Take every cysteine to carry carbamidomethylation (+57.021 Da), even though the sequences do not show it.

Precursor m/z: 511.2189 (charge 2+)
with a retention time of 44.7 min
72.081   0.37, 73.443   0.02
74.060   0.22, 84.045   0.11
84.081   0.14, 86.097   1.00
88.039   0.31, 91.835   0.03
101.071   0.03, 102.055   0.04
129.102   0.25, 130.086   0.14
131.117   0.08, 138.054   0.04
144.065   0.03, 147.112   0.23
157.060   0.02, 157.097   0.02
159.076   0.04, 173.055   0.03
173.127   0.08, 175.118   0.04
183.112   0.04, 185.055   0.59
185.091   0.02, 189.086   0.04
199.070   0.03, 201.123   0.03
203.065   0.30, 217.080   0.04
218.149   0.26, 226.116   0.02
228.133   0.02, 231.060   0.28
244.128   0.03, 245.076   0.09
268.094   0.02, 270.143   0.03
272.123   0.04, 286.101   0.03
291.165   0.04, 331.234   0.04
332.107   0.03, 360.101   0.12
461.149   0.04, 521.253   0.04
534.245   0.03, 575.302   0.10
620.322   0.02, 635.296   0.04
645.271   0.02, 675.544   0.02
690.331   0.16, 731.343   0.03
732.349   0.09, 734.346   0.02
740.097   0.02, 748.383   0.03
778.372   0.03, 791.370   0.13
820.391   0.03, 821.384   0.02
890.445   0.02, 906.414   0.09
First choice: unassigned
Measured neutral mass: 1020.423 Da

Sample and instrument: The sample was sourced from Homo sapiens. Experimental condition: material: eutopic endometrial stromal cells; clinical group: control (no endometriosis); method: SILAC spike-in standard, Q Exactive LC-MS/MS. The proteins were cleaved with trypsin. Spectra were acquired by HCD fragmentation.